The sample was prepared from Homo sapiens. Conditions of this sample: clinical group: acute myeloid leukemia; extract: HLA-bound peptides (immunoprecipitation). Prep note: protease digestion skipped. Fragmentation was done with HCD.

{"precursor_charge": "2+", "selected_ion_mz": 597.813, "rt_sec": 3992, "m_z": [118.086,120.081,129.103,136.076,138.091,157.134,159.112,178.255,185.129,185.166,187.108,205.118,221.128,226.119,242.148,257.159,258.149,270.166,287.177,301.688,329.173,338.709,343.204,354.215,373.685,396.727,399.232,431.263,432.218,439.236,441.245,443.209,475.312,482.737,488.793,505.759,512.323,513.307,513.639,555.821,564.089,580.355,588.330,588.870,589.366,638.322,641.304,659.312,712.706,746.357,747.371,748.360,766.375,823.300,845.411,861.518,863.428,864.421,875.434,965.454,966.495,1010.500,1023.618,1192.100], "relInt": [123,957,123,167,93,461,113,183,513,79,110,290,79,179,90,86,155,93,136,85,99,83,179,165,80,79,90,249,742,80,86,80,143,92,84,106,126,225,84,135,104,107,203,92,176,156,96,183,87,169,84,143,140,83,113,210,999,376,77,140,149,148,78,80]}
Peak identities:
118.086 → y1
120.081 → immonium F
157.134 → a2
185.129 → b2
187.108 → y2-H2O
205.118 → y2
226.119 → internal PQ
257.159 → internal QK
343.204 → b6 2+
354.215 → internal PQK
432.218 → y8 2+
441.245 → internal PQKS
505.759 → y9 2+
638.322 → y6
748.360 → y7-H2O
766.375 → y7
845.411 → y8-H2O
863.428 → y8
1010.500 → y9
Top hit: ALFPQKSSMSV [very strong]
PTMs: none | Elemental formula: C53H87N13O16S | Theoretical neutral mass: 1193.6114 Da | Intensity explained: 50% | Bond coverage: 7 of 10 | Protein: Sideroflexin-1 (SFXN1, Q9H9B4) | Position in protein: 285-295 | Protein's organism: Homo sapiens | Observed mass: 1193.611 Da